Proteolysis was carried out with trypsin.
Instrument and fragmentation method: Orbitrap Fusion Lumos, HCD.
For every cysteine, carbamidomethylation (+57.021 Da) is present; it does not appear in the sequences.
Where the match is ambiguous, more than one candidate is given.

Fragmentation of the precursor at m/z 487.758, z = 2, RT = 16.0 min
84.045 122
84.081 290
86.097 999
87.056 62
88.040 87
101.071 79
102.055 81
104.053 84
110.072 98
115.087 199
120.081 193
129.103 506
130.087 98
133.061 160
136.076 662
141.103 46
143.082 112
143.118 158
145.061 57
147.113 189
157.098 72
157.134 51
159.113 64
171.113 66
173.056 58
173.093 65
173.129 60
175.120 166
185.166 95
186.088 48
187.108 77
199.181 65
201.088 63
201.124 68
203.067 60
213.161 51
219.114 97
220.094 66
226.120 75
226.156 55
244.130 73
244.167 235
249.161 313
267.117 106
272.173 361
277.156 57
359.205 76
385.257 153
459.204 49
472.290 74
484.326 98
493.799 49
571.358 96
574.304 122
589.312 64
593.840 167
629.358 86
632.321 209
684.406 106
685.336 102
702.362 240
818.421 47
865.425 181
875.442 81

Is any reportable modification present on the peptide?
None.

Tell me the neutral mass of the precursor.
The expression (m/z − 1.00728) × 2 evaluates to 973.501 Da.

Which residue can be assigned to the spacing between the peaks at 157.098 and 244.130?
The residue mass of serine (S) is 87.032, which matches the gap of 87.032.

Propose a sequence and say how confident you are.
{"VGSVCLSPR": "very strong"}

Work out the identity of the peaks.
immonium L/I (86.097), a2 (129.103), b2 (157.098), y1 (175.120), b3-H2O (226.120), b3 (244.130), y2 (272.173), y3 (359.205), y4 (472.290), y5 (632.321), b7-H2O (685.336), y7 (818.421), y8 (875.442)

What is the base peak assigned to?
The ion at m/z 86.097 is immonium L/I, corresponding to the immonium ion of leucine or isoleucine.

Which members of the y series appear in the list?
y1, y2, y3, y4, y5, y7 and y8.

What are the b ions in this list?
b2 and b3.

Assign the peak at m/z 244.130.
The peak at m/z 244.130 comes from b3, that is, the first 3 residues (VGS), charge 1+.